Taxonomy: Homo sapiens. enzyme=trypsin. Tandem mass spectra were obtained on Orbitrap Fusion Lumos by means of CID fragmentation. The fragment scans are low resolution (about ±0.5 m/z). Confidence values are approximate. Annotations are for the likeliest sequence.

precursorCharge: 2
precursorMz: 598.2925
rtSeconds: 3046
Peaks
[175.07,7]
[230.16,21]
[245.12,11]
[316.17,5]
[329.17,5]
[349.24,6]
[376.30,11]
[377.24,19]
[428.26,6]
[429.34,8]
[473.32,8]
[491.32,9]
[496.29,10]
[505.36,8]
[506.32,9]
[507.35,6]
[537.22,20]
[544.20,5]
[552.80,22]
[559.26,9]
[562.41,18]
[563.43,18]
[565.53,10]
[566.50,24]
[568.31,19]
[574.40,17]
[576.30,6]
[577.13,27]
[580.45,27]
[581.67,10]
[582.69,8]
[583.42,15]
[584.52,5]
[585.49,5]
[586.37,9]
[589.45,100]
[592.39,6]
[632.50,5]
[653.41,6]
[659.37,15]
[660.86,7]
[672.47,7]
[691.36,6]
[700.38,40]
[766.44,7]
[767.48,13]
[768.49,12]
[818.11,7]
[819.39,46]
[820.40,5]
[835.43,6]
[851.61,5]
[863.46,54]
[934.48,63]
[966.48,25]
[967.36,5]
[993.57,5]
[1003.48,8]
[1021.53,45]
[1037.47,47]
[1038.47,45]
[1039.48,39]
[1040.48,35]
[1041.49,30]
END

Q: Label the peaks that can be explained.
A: 175.07 is y1 +R | 496.29 is y4 +YAS | 659.37 is y5 +Y | 819.39 is y6 +C(+57.02) | 377.24 is b1 +(+229.16)-F | 537.22 is b2 +C(+57.02) | 700.38 is b3 +Y | 863.46 is b4 +Y | 934.48 is b5 +A | 1021.53 is b6 +S | 245.12 is y2-NH3 | 316.17 is y3-NH3 | 1003.48 is b6-H2O | 349.24 is a1 | 672.47 is a3 | 835.43 is a4 | 993.57 is a6 | 589.45 is precursor-H2O^2 | 820.40 is y6+i

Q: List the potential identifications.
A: (+229.16)-FC(+57.02)YYASR (prob. 99%)

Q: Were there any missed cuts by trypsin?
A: There are none.

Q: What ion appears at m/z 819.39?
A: Ion: y6. m/z: 819.39. Corresponds to the last 6 residues (CYYASR), charge 1+.

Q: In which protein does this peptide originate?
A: E3 ubiquitin-protein ligase makorin-3 (MKRN3, Q13064), residues 243 to 249.

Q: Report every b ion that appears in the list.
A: b1, b2, b3, b4, b5 and b6.